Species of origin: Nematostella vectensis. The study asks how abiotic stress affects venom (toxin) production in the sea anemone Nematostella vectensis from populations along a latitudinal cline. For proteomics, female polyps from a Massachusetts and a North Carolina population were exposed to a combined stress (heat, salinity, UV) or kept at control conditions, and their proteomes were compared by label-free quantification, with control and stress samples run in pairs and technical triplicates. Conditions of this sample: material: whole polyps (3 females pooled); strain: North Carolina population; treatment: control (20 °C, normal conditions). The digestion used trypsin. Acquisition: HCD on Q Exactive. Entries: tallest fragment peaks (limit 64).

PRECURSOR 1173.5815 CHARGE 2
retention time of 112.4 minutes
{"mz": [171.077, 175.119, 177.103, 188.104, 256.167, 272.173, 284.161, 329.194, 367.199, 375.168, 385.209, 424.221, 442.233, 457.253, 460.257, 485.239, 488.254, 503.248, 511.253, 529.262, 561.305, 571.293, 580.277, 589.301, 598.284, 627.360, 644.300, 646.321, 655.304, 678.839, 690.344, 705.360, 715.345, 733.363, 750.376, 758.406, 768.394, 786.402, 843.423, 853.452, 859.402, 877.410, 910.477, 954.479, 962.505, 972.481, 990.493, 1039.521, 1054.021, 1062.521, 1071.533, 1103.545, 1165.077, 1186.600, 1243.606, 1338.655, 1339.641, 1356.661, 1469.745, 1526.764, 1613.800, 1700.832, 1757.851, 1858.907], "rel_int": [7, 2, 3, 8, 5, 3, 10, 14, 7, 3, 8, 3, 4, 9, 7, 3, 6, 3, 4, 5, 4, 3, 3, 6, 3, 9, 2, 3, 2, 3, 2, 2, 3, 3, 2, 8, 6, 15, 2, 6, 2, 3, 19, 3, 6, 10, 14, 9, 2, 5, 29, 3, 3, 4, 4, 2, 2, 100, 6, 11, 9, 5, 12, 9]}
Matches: {"GFP(ox)GLTGSSGLP(ox)GFEGPEGIQGPR": "75%"}
Precursor neutral mass: 2345.148 Da
Assigned peaks:
171.077  internal P(ox)G
175.119  y1
177.103  a2
272.173  y2
284.161  internal P(ox)GL
329.194  y3
375.168  b4
385.209  internal P(ox)GLT
442.233  internal P(ox)GLTG
457.253  y4
460.257  a5
488.254  b5
529.262  internal P(ox)GLTGS
561.305  a6
571.293  b6-H2O
589.301  b6
627.360  y6
646.321  b7
678.839  y13++
705.360  a8
715.345  b8-H2O
733.363  b8
853.452  y8
859.402  b10-H2O
877.410  b10
910.477  y9
962.505  a11
972.481  b11-H2O
990.493  b11
1039.521  y10
1062.521  y22-H2O++
1071.533  y22++
1103.545  b12
1186.600  y11
1243.606  y12
1338.655  y13-H2O
1339.641  y13-NH3
1356.661  y13
1469.745  y14
1526.764  y15
1613.800  y16
1700.832  y17
1757.851  y18
1858.907  y19